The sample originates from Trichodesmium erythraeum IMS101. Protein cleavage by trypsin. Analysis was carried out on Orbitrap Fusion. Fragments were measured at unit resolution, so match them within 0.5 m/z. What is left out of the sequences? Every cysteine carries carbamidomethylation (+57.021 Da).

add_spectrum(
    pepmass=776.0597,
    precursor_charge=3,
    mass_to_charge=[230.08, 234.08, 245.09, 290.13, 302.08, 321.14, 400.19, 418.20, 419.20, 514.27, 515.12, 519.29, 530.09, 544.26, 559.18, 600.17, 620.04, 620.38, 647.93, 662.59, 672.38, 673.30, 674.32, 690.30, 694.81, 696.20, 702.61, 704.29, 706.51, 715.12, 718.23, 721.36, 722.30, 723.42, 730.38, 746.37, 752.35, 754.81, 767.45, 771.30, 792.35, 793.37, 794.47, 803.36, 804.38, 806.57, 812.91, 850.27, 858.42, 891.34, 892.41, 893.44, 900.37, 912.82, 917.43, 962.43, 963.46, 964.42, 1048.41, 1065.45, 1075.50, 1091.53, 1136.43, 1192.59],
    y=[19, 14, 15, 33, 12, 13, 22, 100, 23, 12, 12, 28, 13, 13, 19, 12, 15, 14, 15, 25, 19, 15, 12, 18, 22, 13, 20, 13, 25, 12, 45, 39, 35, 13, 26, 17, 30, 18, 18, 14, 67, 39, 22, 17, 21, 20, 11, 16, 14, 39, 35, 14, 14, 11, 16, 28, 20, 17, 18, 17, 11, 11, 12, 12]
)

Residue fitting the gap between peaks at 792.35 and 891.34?
Here the gap is 98.99, a match for valine (V) with its residue mass of 99.07.

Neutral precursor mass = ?
Neutral mass = 3 × (m/z − 1.00728) = 2325.157 Da.

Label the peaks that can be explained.
m/z 234.08: y2
m/z 290.13: b3
m/z 321.14: y3
m/z 400.19: y4-18
m/z 418.20: y4
m/z 419.20: y4+i
m/z 519.29: y5
m/z 559.18: b6-17 or b11-18^2
m/z 620.38: y6
m/z 690.30: b7
m/z 704.29: y7-17
m/z 718.23: b14^2
m/z 721.36: y7
m/z 792.35: y8
m/z 793.37: y8+i
m/z 803.36: b8 or b16^2
m/z 891.34: y9
m/z 900.37: b9-17
m/z 917.43: b9
m/z 962.43: y10
m/z 963.46: y10+i

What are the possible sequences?
AAFASQNLNFATQAVATTTPSSK
Probability: 99%